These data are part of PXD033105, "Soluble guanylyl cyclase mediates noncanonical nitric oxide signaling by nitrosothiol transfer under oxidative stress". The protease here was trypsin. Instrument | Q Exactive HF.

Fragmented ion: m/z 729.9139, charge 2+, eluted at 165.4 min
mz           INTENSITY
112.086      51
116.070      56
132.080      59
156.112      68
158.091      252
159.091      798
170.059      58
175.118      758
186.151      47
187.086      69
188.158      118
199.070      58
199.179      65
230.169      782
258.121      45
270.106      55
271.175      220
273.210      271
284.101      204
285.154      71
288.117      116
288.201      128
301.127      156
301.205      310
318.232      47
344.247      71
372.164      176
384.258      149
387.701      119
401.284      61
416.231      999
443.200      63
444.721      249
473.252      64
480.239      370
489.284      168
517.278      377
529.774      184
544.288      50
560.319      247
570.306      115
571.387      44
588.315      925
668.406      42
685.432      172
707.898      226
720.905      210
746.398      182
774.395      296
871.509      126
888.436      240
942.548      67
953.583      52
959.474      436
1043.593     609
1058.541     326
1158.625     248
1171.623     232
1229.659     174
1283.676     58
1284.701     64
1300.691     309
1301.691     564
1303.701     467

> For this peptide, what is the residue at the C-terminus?
That is arginine (R).

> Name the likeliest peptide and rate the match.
{"(tmt)-ADTAWNAVLLR": "firm"}

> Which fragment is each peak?
416.231 b2; 588.315 b4; 159.091 Imm-W; 230.169 tag ion; 175.118 y1; 1043.593 y9; 959.474 b7; 517.278 b3; 1058.541 b8; 301.205 b1; 774.395 b5; 273.210 a1; 158.091 y1-NH3; 1158.625 y10; 560.319 a4; 888.436 b6; 1171.623 b9; 271.175 y2-NH3; 720.905 p-H2O 2+; 746.398 a5; 372.164 int(AWN); 685.432 y6; 489.284 a3; 301.127 int(WN); 384.258 y3-NH3; 288.201 y2; 871.509 y7; 288.117 int(DTA); 570.306 b4-H2O; 285.154 int(NAV); 942.548 y8; 1284.701 b10; 443.200 int(AWNA); 401.284 y3; 270.106 int(DTA-H2O); 112.086 Imm-R-NH3; 258.121 int(AW); 571.387 y5; 668.406 y6-NH3